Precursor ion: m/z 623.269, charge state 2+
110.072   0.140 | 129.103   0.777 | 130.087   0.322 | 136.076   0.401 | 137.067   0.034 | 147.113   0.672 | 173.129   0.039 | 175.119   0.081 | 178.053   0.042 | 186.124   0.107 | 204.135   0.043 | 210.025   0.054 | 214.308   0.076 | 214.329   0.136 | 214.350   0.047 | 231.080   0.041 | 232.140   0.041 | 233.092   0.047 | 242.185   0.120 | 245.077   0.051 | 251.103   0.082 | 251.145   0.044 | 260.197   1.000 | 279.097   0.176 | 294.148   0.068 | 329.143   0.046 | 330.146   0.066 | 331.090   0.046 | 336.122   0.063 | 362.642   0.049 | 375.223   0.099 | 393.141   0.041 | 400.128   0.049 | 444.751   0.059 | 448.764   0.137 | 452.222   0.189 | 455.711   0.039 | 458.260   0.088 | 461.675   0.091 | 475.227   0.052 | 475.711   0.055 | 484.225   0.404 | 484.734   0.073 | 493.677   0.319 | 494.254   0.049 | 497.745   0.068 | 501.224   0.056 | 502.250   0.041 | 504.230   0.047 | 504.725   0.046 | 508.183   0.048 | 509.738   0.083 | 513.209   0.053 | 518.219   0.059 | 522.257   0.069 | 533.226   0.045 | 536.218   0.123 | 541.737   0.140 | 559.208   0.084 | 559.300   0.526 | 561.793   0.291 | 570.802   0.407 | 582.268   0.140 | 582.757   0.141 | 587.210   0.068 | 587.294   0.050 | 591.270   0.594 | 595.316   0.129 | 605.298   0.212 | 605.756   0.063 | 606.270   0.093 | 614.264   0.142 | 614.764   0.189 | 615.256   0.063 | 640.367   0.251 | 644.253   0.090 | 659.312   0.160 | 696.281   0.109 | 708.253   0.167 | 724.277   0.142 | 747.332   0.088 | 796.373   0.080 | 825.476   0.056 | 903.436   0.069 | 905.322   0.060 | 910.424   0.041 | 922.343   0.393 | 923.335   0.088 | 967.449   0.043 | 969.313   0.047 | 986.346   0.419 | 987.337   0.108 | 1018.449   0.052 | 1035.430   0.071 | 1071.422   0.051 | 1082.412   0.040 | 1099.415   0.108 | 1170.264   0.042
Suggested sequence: YDGNHHM(+15.99)DIK [99%]
Modified residues: oxidation on M7 | Theoretical neutral mass: 1244.5244 Da | Matched intensity: 62% | Bond coverage: 9 of 9 | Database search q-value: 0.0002 | Order not shown by the fragments: none
Matched peaks:
- 260.197: y_2
- 129.103: y_1-H2O
- 147.113: y_1
- 591.270: parent-CH4SO++
- 986.346: b_8
- 484.225: y_8++
- 136.076: imm Y
- 922.343: b_8-CH4SO
- 130.087: y_1-NH3
- 493.677: b_8++
- 452.222: y_8-CH4SO++
- 614.764: parent-NH3++
- 279.097: b_2
- 659.312: y_5
- 614.264: parent-H2O++
- 724.277: b_6
- 541.737: y_9++
- 110.072: imm H
- 595.316: y_5-CH4SO
- 242.185: y_2-H2O
- 696.281: a_6
- 1099.415: b_9
- 375.223: y_3
- 458.260: y_4-CH4SO
- 509.738: y_9-CH4SO++
- 251.103: a_2
- 796.373: y_6
- 1035.430: b_9-CH4SO
- 522.257: y_4
- 903.436: y_8-CH4SO
- 587.210: b_5
- 336.122: b_3
- 475.711: y_8-NH3++
- 513.209: HM(+15.99)DI internal
- 475.227: y_8-H2O++
- 400.128: HM(+15.99)D internal
- 362.642: b_6++
- 969.313: b_8-NH3
- 533.226: y_9-NH3++
- 967.449: y_8
- 910.424: y_7
- 1082.412: b_9-NH3
- 455.711: y_7++

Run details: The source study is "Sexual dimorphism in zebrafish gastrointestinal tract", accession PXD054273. Origin (species): Danio rerio. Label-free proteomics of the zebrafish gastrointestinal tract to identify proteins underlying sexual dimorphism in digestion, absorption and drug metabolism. Protein cleavage by trypsin. Data were collected with HCD fragmentation on Q Exactive HF.